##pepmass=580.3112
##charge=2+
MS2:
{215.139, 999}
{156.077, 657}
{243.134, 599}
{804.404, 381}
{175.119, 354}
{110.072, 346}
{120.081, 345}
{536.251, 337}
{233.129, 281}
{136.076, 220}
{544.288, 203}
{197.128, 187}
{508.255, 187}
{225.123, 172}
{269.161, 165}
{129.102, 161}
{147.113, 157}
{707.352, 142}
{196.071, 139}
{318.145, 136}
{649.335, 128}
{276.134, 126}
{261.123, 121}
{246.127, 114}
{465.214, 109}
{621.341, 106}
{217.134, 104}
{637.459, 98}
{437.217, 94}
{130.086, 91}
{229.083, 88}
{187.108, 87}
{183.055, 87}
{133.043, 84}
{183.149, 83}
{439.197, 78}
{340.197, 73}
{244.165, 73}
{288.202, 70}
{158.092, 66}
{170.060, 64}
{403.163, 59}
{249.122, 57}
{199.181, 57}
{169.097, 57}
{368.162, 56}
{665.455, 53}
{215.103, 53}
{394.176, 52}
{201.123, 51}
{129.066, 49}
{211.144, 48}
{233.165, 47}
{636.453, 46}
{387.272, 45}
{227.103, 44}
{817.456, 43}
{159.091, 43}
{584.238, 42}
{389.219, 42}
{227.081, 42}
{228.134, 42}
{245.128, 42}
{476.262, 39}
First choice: ELLPYGFAIH
Confidence in the match: 0.99
Other possibilities: nothing close
Mods: none
Molecular formula: C57H82N12O14
Backbone bonds with an ion: 7 of 9
Observed mass: 1158.608 Da
Cleavage: one end was not made by the enzyme
Assignments: 156.077 [y1], 269.161 [y2], 340.197 [y3], 544.288 [y5], 707.352 [y6], 804.404 [y7], 243.134 [b2], 225.123 [b2-H2O], 215.139 [a2], 183.149 [int. LP-CO], 211.144 [int. LP], 233.129 [int. PY-CO], 261.123 [int. PY], 276.134 [int. GFA], 318.145 [int. PYG], 368.162 [int. YGF], 389.219 [int. GFAI], 439.197 [int. YGFA], 465.214 [int. PYGF], 536.251 [int. PYGFA], 649.335 [int. PYGFAI], 110.072 [H immonium], 120.081 [F immonium], 136.076 [Y immonium]

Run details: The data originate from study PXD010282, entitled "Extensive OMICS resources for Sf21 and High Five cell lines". Organisms in this study: Spodoptera frugiperda and Trichoplusia ni. For digestion, trypsin was used. Processing: isotope clusters collapsed and converted to charge 1; other peaks left as measured.